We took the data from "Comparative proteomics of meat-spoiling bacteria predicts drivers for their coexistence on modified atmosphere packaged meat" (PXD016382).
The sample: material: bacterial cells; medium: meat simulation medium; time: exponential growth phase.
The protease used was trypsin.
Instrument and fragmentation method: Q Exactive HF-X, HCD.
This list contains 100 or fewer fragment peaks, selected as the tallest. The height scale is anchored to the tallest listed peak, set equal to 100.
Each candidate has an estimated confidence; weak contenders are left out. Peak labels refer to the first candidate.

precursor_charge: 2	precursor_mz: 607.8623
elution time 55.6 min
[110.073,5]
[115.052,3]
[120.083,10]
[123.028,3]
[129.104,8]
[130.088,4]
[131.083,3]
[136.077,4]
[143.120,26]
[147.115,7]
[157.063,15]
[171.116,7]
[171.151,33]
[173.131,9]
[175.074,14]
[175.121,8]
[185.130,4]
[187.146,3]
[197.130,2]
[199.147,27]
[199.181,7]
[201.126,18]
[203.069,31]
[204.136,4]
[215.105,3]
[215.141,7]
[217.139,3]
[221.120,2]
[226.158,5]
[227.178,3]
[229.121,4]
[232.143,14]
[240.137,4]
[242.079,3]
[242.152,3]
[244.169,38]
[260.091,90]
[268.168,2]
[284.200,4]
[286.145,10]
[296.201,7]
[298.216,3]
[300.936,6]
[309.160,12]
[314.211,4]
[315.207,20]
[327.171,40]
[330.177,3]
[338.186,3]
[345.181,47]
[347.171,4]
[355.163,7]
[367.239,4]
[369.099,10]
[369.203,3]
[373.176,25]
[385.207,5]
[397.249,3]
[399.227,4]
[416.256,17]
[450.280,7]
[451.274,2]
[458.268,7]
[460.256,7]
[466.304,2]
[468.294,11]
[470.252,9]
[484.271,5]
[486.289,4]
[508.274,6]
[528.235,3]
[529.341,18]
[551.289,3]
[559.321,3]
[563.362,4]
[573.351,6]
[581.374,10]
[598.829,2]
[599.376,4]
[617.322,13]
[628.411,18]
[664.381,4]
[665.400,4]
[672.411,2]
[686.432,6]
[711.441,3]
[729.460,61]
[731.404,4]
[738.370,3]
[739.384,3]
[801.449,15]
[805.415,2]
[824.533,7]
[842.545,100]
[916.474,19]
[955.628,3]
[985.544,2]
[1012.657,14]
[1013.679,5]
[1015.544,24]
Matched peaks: 147.115 -> y1 +K; 244.169 -> y2 +P; 315.207 -> y3 +A; 416.256 -> y4 +T; 529.341 -> y5 +L; 628.411 -> y6 +V; 729.460 -> y7 +T; 842.545 -> y8 +L; 955.628 -> y9 +I; 1012.657 -> y10 +G; 203.069 -> b2 +SD; 260.091 -> b3 +G; 373.176 -> b4 +I; 129.104 -> y1-H2O; 130.088 -> y1-NH3; 226.158 -> y2-H2O; 399.227 -> y4-NH3; 824.533 -> y8-H2O; 242.079 -> b3-H2O; 355.163 -> b4-H2O; 175.074 -> a2; 345.181 -> a4; 143.120 -> internal GI-CO; 171.116 -> internal GI; 173.131 -> internal TV-CO; 187.146 -> internal LT-CO; 197.130 -> internal LT-H2O; 199.181 -> internal IL-CO; 201.126 -> internal TV; 215.141 -> internal LT; 227.178 -> internal IL; 284.200 -> internal GIL; 286.145 -> internal DGI; 296.201 -> internal LTV-H2O; 314.211 -> internal LTV
Sequence: SDGILTVLTAPK, 0.99
Mods: none; Molecular formula: C54H95N13O18; Theoretical neutral mass: 1213.6918 Da; Precursor error: +15.0 ppm; Explained intensity: 59%; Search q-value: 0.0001; Observed mass: 1213.710 Da